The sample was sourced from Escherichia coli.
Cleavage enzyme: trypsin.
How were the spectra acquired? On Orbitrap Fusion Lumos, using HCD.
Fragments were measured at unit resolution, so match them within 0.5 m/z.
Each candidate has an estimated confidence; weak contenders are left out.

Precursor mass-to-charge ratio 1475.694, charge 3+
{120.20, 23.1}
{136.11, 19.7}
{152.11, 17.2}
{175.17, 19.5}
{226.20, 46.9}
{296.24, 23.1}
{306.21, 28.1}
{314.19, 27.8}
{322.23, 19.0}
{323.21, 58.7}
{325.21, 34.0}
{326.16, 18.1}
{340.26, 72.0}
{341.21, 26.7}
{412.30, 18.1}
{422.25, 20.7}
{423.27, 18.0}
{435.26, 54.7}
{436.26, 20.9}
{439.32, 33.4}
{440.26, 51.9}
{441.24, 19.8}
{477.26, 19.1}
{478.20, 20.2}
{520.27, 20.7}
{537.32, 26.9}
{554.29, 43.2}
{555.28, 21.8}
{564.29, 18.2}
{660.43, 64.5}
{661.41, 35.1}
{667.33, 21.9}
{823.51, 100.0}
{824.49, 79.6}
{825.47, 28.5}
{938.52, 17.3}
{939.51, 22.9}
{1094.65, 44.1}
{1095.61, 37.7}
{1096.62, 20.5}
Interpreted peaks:
ion	m/z
y1 +R	175.17
y3 +PY	435.26
y5 +PK	660.43
y6 +Y	823.51
y6 2+	412.30
y7 +D	938.52
y9 +GV	1094.65
b3 +NPQ	340.26
b4 +V	439.32
b5 +D	554.29
b6 +I	667.33
b3-H2O	322.23
b3-NH3	323.21
b4-NH3	422.25
b5-NH3	537.32
Imm-F	120.20
Imm-Y	136.11
y3 M+1	436.26
y5 M+1	661.41
y9 M+1	1095.61
Best match: NPQVDIAEDNAFFPSEYSLSQYTSPVSDLDGVDYPKPYR picked at isotope +1, probability 0.30; else none of these, probability 0.70